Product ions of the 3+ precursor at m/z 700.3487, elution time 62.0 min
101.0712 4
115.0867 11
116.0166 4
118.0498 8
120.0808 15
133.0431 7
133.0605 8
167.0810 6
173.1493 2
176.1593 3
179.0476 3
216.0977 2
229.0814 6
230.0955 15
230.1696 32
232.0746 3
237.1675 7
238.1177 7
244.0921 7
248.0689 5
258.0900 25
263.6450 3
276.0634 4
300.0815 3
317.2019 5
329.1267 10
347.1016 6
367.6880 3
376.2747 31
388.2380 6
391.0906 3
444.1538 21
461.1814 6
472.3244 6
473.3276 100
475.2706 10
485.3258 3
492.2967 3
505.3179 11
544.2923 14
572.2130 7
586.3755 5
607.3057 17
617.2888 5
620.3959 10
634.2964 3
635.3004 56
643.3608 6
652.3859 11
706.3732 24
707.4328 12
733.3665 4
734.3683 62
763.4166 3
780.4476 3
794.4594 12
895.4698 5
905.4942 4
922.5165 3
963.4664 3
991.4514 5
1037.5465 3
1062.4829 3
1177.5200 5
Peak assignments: 376.2747 (y1), 473.3276 (y2), 237.1675 (y2(2+)), 620.3959 (y3), 707.4328 (y4), 794.4594 (y5), 922.5165 (y6), 1037.5465 (y7), 317.2019 (b1), 388.2380 (b2), 475.2706 (b3), 635.3004 (b4), 734.3683 (b5), 991.4514 (b7), 1062.4829 (b8), 1177.5200 (b9), 905.4942 (y6-17), 617.2888 (b4-18), 607.3057 (a4), 706.3732 (a5), 216.0977 (int(QS)), 230.0955 (int(PC(+57.02)-28)), 232.0746 (int(C(+57.02)A)), 244.0921 (int(DQ)), 248.0689 (int(SC(+57.02))), 258.0900 (int(PC(+57.02))), 329.1267 (int(PC(+57.02)A)), 347.1016 (int(C(+57.02)AD)), 444.1538 (int(PC(+57.02)AD)), 572.2130 (int(PC(+57.02)ADQ)), 101.0712 (imm. Q), 120.0808 (imm. F), 133.0431 (imm. C(cam)), 230.1696 (whole tag)
Proposed peptide: (+229.16)-SASC(+57.02)VPC(+57.02)ADQSSFPK(+229.16) (confidence 0.99)
Molecular formula: C83[13C]8H145N21[15N]2O29S2; Theoretical neutral mass: 2098.0229 Da; Precursor mass error: +0.6 ppm; Explained intensity: 77%; Backbone bonds with an ion: 13 of 14; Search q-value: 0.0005; Specificity: one end was not made by the enzyme

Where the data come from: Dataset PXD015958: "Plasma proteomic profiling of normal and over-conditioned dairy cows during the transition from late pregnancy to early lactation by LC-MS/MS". The sample was prepared from Bos taurus. Experimental condition: strain: Holstein; material: blood plasma. Digestion enzyme: trypsin. Spectrometer: Q Exactive Plus.